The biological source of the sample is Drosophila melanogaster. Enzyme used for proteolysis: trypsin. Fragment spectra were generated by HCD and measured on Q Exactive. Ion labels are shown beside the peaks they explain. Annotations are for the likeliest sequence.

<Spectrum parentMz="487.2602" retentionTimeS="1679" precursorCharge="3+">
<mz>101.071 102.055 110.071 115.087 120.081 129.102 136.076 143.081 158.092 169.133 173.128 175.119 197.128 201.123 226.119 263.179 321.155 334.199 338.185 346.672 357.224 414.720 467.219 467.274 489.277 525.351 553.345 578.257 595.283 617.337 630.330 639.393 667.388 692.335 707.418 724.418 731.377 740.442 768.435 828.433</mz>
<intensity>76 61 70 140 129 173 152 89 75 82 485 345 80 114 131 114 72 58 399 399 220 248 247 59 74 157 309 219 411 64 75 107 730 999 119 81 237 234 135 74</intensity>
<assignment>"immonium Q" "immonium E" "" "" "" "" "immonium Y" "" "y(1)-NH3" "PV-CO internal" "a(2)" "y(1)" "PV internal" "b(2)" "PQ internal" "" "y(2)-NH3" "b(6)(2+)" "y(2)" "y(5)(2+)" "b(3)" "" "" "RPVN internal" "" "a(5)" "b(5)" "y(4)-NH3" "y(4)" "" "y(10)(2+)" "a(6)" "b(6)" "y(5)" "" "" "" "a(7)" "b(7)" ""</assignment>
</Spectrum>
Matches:
* TVRPVNTPQEYR (secure)
Modifications: none
Chemical formula: C63H102N20O20
Cleavages seen: 8 of 11
Order not fixed by the main ion series: T1-V2, P4-V5, Q9-E10